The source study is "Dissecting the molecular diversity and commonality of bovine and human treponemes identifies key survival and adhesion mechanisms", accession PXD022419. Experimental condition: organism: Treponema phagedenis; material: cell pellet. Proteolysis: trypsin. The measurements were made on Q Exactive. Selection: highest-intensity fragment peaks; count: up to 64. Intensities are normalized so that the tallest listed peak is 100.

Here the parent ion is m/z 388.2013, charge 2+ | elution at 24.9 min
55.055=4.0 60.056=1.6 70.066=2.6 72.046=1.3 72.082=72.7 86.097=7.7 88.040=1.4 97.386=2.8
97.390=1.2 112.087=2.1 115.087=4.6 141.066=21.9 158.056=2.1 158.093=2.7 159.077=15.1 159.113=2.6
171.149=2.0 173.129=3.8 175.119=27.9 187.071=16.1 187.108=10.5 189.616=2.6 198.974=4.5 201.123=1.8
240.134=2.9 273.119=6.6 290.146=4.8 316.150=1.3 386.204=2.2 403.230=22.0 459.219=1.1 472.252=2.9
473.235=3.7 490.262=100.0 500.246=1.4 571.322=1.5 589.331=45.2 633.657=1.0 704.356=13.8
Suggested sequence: ADVSLDR (confident, 99%)
Mods: none; Calculated mass: 774.3872 Da; Error: +1.1 ppm; Backbone bonds with an ion: 6 of 6; Measured neutral mass: 774.388 Da; Order not shown by the fragments: none
Peak assignments: {"y4": 490.262, "imm(V)": 72.082, "y5": 589.331, "y1": 175.119, "y3": 403.230, "b2": 187.071, "a2": 159.077, "y6": 704.356, "int. VS": 187.108, "imm(L/I)": 86.097, "y2-NH3": 273.119, "y2": 290.146, "int. SL-CO": 173.129, "y4-NH3": 473.235, "y4-H2O": 472.252, "y1-NH3": 158.093, "int. VS-CO": 159.113, "y3-NH3": 386.204, "imm(R-NH3)": 112.087, "int. SL": 201.123, "y5-H2O": 571.322, "imm(D)": 88.040, "int. SLD": 316.150}